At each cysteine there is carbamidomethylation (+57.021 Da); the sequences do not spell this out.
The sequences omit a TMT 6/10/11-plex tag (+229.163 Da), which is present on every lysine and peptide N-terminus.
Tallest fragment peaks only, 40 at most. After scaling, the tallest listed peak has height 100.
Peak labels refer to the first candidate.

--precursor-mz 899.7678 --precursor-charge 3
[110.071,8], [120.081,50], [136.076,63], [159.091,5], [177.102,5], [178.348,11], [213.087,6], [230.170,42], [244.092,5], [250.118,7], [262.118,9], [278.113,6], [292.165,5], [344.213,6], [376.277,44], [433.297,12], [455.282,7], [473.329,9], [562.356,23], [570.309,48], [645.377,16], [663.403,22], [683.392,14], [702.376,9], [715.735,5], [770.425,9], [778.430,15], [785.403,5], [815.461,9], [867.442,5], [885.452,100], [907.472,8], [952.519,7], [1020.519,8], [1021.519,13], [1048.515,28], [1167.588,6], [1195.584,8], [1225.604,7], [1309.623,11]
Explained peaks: 376.277 -> y1 +K, 562.356 -> y2 +W, 663.403 -> y3 +T, 778.430 -> y4 +D, 907.472 -> y5 +E, 1021.519 -> y6 +N, 1225.604 -> y8 +GF, 455.282 -> b3 +PGA, 570.309 -> b4 +D, 683.392 -> b5 +L, 770.425 -> b6 +S, 885.452 -> b7 +D, 1048.515 -> b8 +Y, 1195.584 -> b9 +F, 1309.623 -> b10 +N, 867.442 -> b7-18, 1020.519 -> a8, 1167.588 -> a9, 244.092 -> int(NE), 250.118 -> int(NY-28), 262.118 -> int(FN), 278.113 -> int(NY), 120.081 -> immonium F, 136.076 -> immonium Y, 159.091 -> immonium W, 230.170 -> cleaved tag
Shortlist: {"PGADLSDYFNYGFNEDTWK": 0.99}
Calculated mass: 2696.2800 Da; Precursor mass error: +0.6 ppm; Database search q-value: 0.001

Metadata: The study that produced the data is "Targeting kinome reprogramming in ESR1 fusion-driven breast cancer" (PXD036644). The study covers Homo sapiens and Mus musculus. Conditions of this sample: material: patient-derived xenograft tumor; clinical group: ER-positive breast cancer; fraction: 05. The digesting enzyme was trypsin. Mass spectrometer LTQ Orbitrap, fragmentation HCD.